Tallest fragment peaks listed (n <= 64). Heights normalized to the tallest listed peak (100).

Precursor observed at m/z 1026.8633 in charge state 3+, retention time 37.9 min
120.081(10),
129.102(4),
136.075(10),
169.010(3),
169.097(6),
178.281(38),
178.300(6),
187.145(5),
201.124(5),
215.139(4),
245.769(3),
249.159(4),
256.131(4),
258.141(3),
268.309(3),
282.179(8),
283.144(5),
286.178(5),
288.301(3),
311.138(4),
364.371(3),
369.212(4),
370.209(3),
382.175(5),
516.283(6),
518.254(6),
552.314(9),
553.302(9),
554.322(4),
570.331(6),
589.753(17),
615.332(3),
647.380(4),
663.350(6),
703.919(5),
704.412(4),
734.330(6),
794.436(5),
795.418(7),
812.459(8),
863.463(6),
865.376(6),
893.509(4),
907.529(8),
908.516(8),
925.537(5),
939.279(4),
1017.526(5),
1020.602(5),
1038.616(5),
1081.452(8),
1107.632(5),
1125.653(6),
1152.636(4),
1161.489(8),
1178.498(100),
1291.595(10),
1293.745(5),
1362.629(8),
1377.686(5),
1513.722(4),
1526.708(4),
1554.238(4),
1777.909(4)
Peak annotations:
1178.498	y10
589.753	y10++
136.075	immonium Y
1291.595	y11
120.081	immonium F
552.314	b6-H2O
553.302	b6-NH3
1362.629	y12
1081.452	y9
908.516	b9-NH3
812.459	b8
1161.489	y10-NH3
907.529	b9-H2O
795.418	b8-NH3
570.331	b6
734.330	y6
518.254	y4
865.376	y7
1125.653	b11
169.097	internal-PA
663.350	internal-PALFYA
1293.745	b13
382.175	internal-FYA
925.537	b9
794.436	b8-H2O
187.145	a2
1038.616	b10
286.178	b3
201.124	internal-IS
1107.632	b11-H2O
283.144	internal-FY-CO
1020.602	b10-H2O
215.139	b2
129.102	y1-H2O
311.138	internal-FY
369.212	internal-ISPA
256.131	internal-SPA
370.209	internal-IAAN
258.141	y2-H2O
Candidate sequences: {"TIAANVLEIISPALFYAIPSEMSENQEK": "secure, 99%"}
Modified residues: none; Molecular formula: C138H220N32O45S; Calculated monoisotopic mass: 3077.5631 Da; Intensity explained: 71%; Backbone bonds with an ion: 15 of 27; Neutral mass: 3077.568 Da

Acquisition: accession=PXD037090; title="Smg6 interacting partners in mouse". Biological source: Mus musculus. Experimental condition: material: chromatoid body from testis; genotype: Smg6 germ-cell conditional knockout (Ngn3-Cre); extract: DDX4 immunoprecipitation (chromatoid body isolation). The protein sample was treated with trypsin for digestion. Fragment spectra were generated by HCD and measured on LTQ Orbitrap Elite.